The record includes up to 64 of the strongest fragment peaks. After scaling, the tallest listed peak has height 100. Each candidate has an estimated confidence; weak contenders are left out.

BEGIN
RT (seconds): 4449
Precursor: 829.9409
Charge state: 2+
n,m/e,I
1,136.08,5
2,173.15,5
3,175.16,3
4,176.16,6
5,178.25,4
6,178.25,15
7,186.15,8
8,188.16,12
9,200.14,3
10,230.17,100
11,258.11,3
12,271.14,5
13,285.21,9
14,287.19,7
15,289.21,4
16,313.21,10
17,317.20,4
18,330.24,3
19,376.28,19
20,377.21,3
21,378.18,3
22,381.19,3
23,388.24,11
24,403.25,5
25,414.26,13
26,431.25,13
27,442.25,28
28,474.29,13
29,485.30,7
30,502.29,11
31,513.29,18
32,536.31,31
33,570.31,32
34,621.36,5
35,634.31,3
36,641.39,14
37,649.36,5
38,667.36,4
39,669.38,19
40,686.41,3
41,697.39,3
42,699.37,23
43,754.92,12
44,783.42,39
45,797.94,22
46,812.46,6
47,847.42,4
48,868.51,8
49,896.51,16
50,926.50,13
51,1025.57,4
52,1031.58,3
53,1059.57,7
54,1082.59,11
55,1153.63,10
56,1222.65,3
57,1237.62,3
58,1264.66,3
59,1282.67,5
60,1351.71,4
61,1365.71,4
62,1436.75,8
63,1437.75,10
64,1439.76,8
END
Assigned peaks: y1 (376.28) | y2 (536.31) | y3 (699.37) | y4 (812.46) | y5 (926.50) | y6 (1025.57) | y6 2+ (513.29) | y7 (1082.59) | y8 (1153.63) | y9 (1282.67) | b1 (377.21) | b4 (634.31) | b6 (847.42) | y9-H2O (1264.66) | b2-CH4SO (442.25) | b4-CH4SO (570.31) | b5-CH4SO (669.38) | b6-CH4SO (783.42) | b7-CH4SO (896.51) | b8-CH4SO (1059.57) | parent-CH4SO 2+ (797.94) | int. EAG (258.11) | int. GVN (271.14) | imm. Y (136.08) | cleaved tag (230.17)
Call: [TMT6plex]-M[Oxidation]EAGVNLYC[Carbamidomethyl]K[TMT6plex]
Match confidence: 99%
PTMs: a TMT 6/10/11-plex tag on the N-terminus, oxidation on M1, carbamidomethylation on C9 and a TMT 6/10/11-plex tag on K10; Formula: C66[13C]8H121N15[15N]2O21S2; Calculated mass: 1657.8573 Da; Precursor mass error: +6.0 ppm; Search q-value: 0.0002; Source protein: Chaperone protein HtpG (htpG, Q24VT7); Protein positions: 281-290; Residues the ladder does not order: none

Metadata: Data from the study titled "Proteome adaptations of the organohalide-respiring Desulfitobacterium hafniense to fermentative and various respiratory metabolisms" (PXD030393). The sample analysed here came from Desulfitobacterium hafniense DCB-2. Peptides were generated by digestion with trypsin. For these measurements the instrument was Orbitrap Fusion Lumos and fragmentation was done by HCD.